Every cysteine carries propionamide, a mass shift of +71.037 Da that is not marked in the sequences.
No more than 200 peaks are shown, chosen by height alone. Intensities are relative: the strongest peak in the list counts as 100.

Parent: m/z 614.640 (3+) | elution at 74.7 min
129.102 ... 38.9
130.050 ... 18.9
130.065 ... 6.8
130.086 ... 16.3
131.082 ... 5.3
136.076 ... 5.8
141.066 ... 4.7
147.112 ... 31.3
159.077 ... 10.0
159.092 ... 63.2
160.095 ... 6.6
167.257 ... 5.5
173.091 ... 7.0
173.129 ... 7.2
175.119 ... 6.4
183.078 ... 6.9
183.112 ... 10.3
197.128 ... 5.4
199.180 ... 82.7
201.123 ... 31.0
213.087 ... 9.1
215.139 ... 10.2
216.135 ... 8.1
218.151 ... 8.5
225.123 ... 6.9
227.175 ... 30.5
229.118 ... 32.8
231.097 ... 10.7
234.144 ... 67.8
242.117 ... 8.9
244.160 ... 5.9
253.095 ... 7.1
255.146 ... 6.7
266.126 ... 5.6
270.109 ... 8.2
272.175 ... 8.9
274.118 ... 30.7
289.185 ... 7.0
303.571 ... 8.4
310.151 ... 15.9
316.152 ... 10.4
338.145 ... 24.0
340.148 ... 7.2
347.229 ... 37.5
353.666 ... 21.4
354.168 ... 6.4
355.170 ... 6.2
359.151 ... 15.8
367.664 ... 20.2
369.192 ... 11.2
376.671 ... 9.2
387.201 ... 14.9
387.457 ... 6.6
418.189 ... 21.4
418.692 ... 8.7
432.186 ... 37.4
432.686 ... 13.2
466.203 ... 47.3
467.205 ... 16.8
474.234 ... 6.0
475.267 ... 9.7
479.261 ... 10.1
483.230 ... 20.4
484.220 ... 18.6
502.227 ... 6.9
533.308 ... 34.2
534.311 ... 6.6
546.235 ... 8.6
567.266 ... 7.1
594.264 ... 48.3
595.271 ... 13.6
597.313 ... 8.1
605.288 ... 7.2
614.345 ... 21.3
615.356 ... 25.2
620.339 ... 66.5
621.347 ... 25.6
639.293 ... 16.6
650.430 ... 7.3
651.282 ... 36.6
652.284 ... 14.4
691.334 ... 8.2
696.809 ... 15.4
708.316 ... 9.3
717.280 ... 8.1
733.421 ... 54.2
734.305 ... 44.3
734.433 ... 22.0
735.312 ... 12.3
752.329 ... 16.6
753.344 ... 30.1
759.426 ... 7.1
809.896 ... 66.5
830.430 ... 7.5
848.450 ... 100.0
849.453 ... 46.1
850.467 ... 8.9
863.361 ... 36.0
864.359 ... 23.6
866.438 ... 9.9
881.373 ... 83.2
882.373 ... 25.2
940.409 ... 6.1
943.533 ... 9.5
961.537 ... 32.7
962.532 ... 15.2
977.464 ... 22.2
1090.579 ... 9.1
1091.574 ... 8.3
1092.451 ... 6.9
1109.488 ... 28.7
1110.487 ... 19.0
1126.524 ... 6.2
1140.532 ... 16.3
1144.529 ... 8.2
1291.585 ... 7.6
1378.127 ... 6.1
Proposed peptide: [+42.0106]-SAHQQGTELDLSWISK [99%]
Chemical formula: C80H124N22O28 | Share of listed intensity explained: 65% | Bonds covered: 14 of 15 | Source protein: Deoxyribose-phosphate aldolase (DERA, Q3T0V9) | Position in protein: 2-17 | Taxon: Bos taurus
Explained peaks: 129.10 [y1-H2O]; 130.05 [b1]; 130.09 [y1-NH3]; 131.08 [internal GT-CO]; 141.07 [internal GT-H2O]; 147.11 [y1]; 159.08 [internal GT]; 159.09 [Imm-W]; 160.10 [Imm-W iso1]; 173.09 [a2]; 173.13 [internal LS-CO]; 183.08 [b2-H2O]; 183.11 [internal LS-H2O]; 201.12 [internal LS]; 213.09 [internal TE-H2O]; 216.14 [y2-H2O]; 229.12 [internal LD]; 231.10 [internal TE]; 234.14 [y2]; 266.13 [internal HQ]; 274.12 [internal SW]; 310.15 [a3]; 316.15 [internal DLS]; 338.15 [b3]; 347.23 [y3]; 367.66 [b7-H2O^2+]; 369.19 [internal LSW-H2O]; 376.67 [b7^2+]; 387.20 [internal LSW]; 432.19 [b8-H2O^2+]; 432.69 [b8-H2O^2+ iso1]; 466.20 [b4]; 467.21 [b4 iso1]; 474.23 [internal SWIS]; 502.23 [internal DLSW]; 533.31 [y4]; 534.31 [y4 iso1]; 546.24 [b10-H2O^2+]; 594.26 [b5]; 595.27 [b5 iso1]; 620.34 [y5]; 621.35 [y5 iso1]; 651.28 [b6]; 652.28 [b6 iso1]; 733.42 [y6]; 752.33 [b7]; 830.43 [y7-H2O]; 848.45 [y7]; 849.45 [y7 iso1]; 863.36 [b8-H2O]; 864.36 [b8-H2O iso1]; 881.37 [b8]; 882.37 [b8 iso1]; 943.53 [y8-H2O]; 961.54 [y8]; 962.53 [y8 iso1]; 1090.58 [y9]; 1091.57 [y9 iso1]; 1092.45 [b10-NH3]; 1109.49 [b10]; 1110.49 [b10 iso1]; 1291.59 [b12-H2O]

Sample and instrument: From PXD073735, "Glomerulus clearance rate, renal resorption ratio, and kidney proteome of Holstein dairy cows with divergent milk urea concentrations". The sample material stems from Bos taurus. Conditions of this sample: strain: German Holstein; material: kidney cortex and medulla; medium: total mixed ration, 15% crude protein. The digesting enzyme was trypsin. Data acquired on Q Exactive HF.